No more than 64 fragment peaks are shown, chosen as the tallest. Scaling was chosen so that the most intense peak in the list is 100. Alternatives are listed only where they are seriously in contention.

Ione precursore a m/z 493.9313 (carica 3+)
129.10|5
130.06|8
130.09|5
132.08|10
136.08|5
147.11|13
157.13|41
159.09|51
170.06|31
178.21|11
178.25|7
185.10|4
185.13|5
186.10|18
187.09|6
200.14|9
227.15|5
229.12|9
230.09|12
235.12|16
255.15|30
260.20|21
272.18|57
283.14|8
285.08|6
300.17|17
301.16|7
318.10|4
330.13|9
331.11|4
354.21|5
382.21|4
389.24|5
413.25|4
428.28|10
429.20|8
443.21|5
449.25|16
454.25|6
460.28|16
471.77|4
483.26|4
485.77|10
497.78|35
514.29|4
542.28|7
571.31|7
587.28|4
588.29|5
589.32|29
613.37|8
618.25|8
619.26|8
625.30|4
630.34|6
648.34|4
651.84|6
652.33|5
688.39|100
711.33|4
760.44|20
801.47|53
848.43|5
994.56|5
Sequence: AIWDPHFGQPALK [very strong]
Modified residues: none; Theoretical neutral mass: 1478.7670 Da; Precursor mass error: +3.4 ppm; Matched intensity: 29%; Measured neutral mass: 1478.772 Da; Specificity: one end was not made by the enzyme; Order taken from the database: A1-I2, W3-D4, G8-Q9, P10-A11
What each peak is: 129.10 [y1-H2O], 130.09 [y1-NH3], 147.11 [y1], 157.13 [a2], 159.09 [immonium W], 185.13 [b2], 260.20 [y2], 283.14 [int(GQP)], 428.28 [y4], 449.25 [y8(2+)], 497.78 [y9(2+)], 613.37 [y6], 648.34 [y11(2+)], 760.44 [y7], 994.56 [y9]

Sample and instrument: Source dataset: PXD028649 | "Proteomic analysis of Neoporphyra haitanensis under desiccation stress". Source organism: Pyropia haitanensis. Sample details: material: thalli; treatment: hydrated (control). Digested with trypsin. MS instrument: Orbitrap Fusion Lumos | fragmentation: HCD.